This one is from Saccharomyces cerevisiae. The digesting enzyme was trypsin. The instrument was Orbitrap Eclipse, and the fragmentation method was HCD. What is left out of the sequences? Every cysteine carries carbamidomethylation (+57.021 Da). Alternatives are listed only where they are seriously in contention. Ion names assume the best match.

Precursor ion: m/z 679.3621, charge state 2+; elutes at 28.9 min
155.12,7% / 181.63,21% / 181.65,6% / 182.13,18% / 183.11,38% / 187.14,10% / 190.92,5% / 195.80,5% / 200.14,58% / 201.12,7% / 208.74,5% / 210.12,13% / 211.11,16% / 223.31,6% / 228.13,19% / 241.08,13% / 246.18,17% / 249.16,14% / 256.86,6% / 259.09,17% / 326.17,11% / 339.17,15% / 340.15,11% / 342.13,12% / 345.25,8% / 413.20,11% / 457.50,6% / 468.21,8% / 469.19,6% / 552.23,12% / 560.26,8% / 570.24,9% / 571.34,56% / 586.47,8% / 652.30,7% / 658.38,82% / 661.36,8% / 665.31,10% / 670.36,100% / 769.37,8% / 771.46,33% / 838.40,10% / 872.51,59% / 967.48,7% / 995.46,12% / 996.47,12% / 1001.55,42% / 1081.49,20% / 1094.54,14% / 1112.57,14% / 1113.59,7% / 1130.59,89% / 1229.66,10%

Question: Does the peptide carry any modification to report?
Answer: None to report.

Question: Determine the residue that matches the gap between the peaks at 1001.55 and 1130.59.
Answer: The gap amounts to 129.04; the matching residue is glutamate (E) at residue mass 129.04.

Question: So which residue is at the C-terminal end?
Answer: Lysine, K.

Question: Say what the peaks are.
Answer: {"183.11": "int LS-H2O", "200.14": "a_2", "201.12": "int LS", "210.12": "b_2-H2O", "211.11": "b_2-NH3", "228.13": "b_2", "241.08": "int EE-H2O", "246.18": "y_2", "259.09": "int EE", "326.17": "int PEV", "339.17": "b_3-H2O", "340.15": "b_3-NH3", "345.25": "y_3", "413.20": "int SPEV", "468.21": "b_4-H2O", "469.19": "b_4-NH3", "570.24": "b_5-NH3", "571.34": "y_5", "658.38": "y_6", "670.36": "prec-H2O 2+", "769.37": "b_7-H2O", "771.46": "y_7", "872.51": "y_8", "995.46": "b_9-H2O", "1001.55": "y_9", "1094.54": "b_10-H2O", "1112.57": "y_10-H2O", "1130.59": "y_10", "1229.66": "y_11"}

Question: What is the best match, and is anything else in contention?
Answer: QVEETLSPEVVK [confident, 99%]

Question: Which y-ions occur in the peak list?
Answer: y2, y3, y5, y6, y7, y8, y9, y10 and y11.

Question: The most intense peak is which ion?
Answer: m/z 670.36 is identified as prec-H2O 2+, representing the whole peptide after loss of water.

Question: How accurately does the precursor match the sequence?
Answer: Using the theoretical m/z of 679.3641, one obtains an error of -3.0 ppm.